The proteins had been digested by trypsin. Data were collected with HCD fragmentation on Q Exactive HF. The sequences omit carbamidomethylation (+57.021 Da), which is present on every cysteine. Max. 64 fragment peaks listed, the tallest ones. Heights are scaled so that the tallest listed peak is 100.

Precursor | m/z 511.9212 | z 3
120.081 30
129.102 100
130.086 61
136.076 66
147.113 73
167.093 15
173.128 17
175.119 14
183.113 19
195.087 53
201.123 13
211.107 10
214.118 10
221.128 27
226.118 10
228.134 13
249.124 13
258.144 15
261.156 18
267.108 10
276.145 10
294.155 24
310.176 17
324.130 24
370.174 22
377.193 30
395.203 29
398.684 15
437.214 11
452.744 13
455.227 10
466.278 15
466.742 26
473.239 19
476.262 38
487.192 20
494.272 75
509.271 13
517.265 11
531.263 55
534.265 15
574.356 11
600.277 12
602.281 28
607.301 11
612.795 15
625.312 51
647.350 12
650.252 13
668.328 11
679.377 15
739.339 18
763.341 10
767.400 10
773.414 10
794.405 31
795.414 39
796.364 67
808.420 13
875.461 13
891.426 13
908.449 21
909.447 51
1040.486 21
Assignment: HGVTVMLGHEYYK, 99%
Formula: C70H104N18O19S | Error: -1.8 ppm | Share of listed intensity explained: 75%
Assigned peaks: 129.102 y1-H2O | 494.272 b5 | 147.113 y1 | 796.364 y6 | 136.076 imm Y | 130.086 y1-NH3 | 531.263 b10^2 | 195.087 b2 | 909.447 y7 | 625.312 b6 | 795.414 b8 | 476.262 b5-H2O | 377.193 b4-H2O | 395.203 b4 | 602.281 y4 | 466.742 b9^2 | 294.155 b3 | 324.130 int(GHE) | 370.174 y5^2 | 1040.486 y8 | 487.192 int(GHEY) | 473.239 y3 | 183.113 int(VT-H2O) | 739.339 y5 | 310.176 y2 | 173.128 int(VT-CO) | 258.144 int(GVT) | 612.795 b11^2 | 167.093 a2 | 398.684 y6^2 | 466.278 a5 | 201.123 int(VT) | 607.301 b6-H2O | 437.214 int(LGHE) | 276.145 b3-H2O | 455.227 y7^2 | 267.108 int(HE)